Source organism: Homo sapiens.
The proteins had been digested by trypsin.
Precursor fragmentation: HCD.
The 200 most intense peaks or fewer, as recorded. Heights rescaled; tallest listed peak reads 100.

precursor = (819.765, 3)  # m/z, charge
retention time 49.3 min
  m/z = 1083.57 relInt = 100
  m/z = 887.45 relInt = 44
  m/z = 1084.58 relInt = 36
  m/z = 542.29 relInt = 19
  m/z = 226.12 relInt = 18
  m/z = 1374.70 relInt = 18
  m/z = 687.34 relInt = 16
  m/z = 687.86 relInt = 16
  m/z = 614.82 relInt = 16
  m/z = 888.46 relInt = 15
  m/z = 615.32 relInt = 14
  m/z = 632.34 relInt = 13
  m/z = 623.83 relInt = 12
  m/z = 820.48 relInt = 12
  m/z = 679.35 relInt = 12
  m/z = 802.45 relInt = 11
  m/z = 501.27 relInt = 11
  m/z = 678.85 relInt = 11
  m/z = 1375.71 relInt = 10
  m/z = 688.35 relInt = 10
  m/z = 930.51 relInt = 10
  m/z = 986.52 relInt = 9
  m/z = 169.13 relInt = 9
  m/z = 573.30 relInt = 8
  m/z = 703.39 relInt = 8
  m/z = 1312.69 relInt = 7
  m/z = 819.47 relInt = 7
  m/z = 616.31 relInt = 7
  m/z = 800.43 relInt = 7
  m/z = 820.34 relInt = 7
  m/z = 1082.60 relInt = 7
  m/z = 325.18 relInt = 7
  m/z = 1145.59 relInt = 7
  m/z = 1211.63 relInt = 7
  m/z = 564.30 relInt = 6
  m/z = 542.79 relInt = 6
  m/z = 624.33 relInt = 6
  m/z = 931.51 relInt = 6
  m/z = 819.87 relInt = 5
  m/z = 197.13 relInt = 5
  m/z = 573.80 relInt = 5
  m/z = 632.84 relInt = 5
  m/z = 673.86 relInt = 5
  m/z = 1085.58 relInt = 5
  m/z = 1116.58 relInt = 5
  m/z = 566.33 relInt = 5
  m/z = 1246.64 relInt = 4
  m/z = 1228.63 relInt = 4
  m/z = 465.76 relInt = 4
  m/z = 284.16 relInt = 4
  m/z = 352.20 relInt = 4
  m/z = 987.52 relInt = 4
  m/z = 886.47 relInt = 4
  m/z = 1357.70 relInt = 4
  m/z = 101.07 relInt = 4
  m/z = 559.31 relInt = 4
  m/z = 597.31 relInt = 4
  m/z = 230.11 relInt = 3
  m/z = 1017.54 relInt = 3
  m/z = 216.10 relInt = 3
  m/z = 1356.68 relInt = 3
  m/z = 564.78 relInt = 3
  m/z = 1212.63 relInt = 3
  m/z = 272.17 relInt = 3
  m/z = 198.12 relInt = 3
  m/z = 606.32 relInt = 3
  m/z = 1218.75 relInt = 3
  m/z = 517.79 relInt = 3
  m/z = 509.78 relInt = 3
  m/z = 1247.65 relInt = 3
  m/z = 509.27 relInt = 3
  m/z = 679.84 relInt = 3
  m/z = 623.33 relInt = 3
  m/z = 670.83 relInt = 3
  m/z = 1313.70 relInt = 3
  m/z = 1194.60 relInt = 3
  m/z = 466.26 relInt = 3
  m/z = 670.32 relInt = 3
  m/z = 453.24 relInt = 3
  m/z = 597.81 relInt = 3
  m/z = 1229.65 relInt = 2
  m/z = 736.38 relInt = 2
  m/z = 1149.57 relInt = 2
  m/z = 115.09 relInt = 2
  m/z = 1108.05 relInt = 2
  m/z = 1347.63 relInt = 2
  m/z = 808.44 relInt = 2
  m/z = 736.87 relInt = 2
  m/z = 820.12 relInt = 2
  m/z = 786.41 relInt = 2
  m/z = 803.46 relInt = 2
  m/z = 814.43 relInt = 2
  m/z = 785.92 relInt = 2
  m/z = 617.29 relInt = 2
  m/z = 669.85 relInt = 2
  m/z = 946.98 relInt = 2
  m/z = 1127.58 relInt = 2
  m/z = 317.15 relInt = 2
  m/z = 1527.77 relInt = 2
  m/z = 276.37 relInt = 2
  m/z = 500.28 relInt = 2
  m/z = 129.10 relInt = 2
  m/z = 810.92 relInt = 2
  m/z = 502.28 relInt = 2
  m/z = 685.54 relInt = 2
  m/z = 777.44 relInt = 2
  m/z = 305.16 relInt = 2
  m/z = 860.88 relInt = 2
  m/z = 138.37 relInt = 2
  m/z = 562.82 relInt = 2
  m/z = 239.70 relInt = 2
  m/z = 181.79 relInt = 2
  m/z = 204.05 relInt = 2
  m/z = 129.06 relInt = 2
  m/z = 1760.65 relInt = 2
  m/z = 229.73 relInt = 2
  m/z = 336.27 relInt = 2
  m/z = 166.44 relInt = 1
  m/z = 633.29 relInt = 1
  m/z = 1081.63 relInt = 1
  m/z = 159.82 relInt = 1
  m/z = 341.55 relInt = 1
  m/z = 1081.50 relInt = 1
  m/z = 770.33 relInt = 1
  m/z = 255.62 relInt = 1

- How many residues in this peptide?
  A total of 22 residues.

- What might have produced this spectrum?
  * PQVQLHVQSQTQPVSLAN[Deamidated]TQPR | 98%

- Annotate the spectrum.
  * 272.17 = y2+
* 501.27 = y4+
* 616.31 = y5+
* 687.34 = y6+
* 887.45 = y8+
* 986.52 = y9+
* 1083.57 = y10+
* 542.29 = y10++
* 1211.63 = y11+
* 606.32 = y11++
* 1312.69 = y12+
* 1527.77 = y14+
* 1116.58 = y20++
* 226.12 = b2+
* 325.18 = b3+
* 453.24 = b4+
* 566.33 = b5+
* 703.39 = b6+
* 352.20 = b6++
* 802.45 = b7+
* 930.51 = b8+
* 465.76 = b8++
* 1017.54 = b9+
* 509.27 = b9++
* 1145.59 = b10+
* 573.30 = b10++
* 1246.64 = b11+
* 623.83 = b11++
* 1374.70 = b12+
* 687.86 = b12++
* 736.38 = b13++
* 785.92 = b14++
* 1194.60 = y11-NH3+
* 597.31 = y11-H2O++
* 1127.58 = b10-H2O+
* 564.30 = b10-H2O++
* 1228.63 = b11-H2O+
* 614.82 = b11-H2O++
* 1356.68 = b12-H2O+
* 678.85 = b12-H2O++
* 198.12 = a2+
* 169.13 = PV-CO internal
* 197.13 = PV internal
* 216.10 = QS internal
* 230.11 = QT internal
* 284.16 = PVS internal
* 317.15 = SQT internal
* 101.07 = imm. Q
* 466.26 = b8++ iso1
* 502.28 = y4+ iso1
* 509.78 = b9++ iso1
* 542.79 = y10++ iso1
* 573.80 = b10++ iso1
* 597.81 = y11-H2O++ iso1
* 615.32 = b11-H2O++ iso1
* 624.33 = b11++ iso1
* 679.35 = b12-H2O++ iso1
* 688.35 = b12++ iso1
* 786.41 = b14++ iso1
* 803.46 = b7+ iso1
* 888.46 = y8+ iso1
* 931.51 = b8+ iso1
* 987.52 = y9+ iso1
* 1084.58 = y10+ iso1
* 1085.58 = y10+ iso2
* 1247.65 = b11+ iso1
* 1313.70 = y12+ iso1
* 1375.71 = b12+ iso1

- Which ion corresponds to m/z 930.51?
  m/z 930.51: b8+, the first 8 residues (PQVQLHVQ), charge 1+.

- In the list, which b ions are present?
  b2, b3, b4, b5, b6, b7, b8, b9, b10, b11, b12, b13 and b14.

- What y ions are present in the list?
  y2, y4, y5, y6, y8, y9, y10, y11, y12, y14 and y20.